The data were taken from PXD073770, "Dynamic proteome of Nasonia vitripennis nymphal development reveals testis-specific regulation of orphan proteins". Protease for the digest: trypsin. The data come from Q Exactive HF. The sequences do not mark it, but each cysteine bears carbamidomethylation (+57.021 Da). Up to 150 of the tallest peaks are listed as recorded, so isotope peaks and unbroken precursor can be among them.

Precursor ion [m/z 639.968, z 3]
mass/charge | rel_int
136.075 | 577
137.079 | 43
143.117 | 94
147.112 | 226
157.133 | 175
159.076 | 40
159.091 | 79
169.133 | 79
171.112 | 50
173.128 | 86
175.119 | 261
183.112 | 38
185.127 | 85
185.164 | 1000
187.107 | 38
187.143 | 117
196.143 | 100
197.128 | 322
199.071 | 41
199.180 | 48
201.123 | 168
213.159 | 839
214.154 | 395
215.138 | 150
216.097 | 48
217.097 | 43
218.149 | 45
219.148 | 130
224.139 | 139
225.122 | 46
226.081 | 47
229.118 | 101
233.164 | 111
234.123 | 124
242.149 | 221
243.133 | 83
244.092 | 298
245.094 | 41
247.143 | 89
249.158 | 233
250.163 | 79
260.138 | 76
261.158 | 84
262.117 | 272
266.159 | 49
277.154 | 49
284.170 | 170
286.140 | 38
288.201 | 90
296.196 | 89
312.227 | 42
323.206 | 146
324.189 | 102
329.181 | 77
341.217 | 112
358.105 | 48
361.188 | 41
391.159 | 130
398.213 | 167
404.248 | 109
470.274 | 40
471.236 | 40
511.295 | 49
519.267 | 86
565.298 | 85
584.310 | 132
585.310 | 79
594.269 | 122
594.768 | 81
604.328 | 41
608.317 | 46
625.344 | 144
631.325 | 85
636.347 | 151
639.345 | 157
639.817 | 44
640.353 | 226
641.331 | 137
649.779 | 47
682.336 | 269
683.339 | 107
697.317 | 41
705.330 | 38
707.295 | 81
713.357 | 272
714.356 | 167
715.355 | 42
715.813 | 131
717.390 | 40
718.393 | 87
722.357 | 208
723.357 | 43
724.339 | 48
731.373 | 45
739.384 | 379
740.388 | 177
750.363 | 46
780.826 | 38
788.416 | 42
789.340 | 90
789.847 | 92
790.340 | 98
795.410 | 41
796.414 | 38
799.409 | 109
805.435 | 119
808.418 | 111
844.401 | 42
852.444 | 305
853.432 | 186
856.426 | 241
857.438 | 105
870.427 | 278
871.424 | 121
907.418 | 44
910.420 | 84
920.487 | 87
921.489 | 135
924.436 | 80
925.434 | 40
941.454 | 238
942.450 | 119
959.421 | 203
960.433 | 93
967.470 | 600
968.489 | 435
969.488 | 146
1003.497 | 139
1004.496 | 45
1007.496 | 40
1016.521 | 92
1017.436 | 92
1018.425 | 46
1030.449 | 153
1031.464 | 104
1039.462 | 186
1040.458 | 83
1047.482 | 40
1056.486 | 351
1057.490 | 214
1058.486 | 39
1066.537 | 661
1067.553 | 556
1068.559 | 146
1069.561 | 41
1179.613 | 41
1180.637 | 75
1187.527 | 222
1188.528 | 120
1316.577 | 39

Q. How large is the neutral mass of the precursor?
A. Applying (m/z − 1.00728) × 3 yields 1916.882 Da.

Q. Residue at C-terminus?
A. K = lysine.

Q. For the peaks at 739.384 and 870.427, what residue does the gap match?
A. The match is methionine (M): gap 131.043, residue mass 131.040.

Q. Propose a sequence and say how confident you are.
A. QLVFNEMDAMNNLNHK, 0.99

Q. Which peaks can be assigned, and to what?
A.
214.154,a2
739.384,y6
1056.486,y9
870.427,y7
713.357,b6-H2O
941.454,y8
147.112,y1
1187.527,y10
242.149,b2
1057.490,y9+i
722.357,y6-NH3
959.421,b8-H2O
1039.462,y9-NH3
740.388,y6+i
284.170,y2
714.356,b6-H2O+i
398.213,y3
1030.449,b9-H2O
323.206,b3-H2O
625.344,y5
224.139,b2-H2O
584.310,b5-H2O
715.813,y12^2
391.159,FNE internal
594.269,y10^2
871.424,y7+i
1188.528,y10+i
942.450,y8+i
341.217,b3
1031.464,b9-NH3
324.189,b3-NH3
789.847,y13^2+i
789.340,y13^2
1040.458,y9-NH3+i
594.768,y10^2+i
707.295,y12-NH3^2
924.436,y8-NH3
585.310,b5-H2O+i
511.295,y4
266.159,y2-H2O
649.779,y11-H2O^2
225.122,b2-NH3
608.317,y5-NH3
731.373,b6
723.357,y6-NH3+i
844.401,b7-H2O
715.355,b6-H2O+2i
361.188,VFN internal
470.274,b4-H2O
471.236,y8^2
925.434,y8-NH3+i
1058.486,y9+2i
1316.577,y11
780.826,y13-NH3^2
Probably co-isolated: VLVDGIYDSVAK [z=2] - b2 213.159, y2 218.149, b3 312.227, y4 404.248, y6 682.336, y8 852.444, y9 967.470, y10 1066.537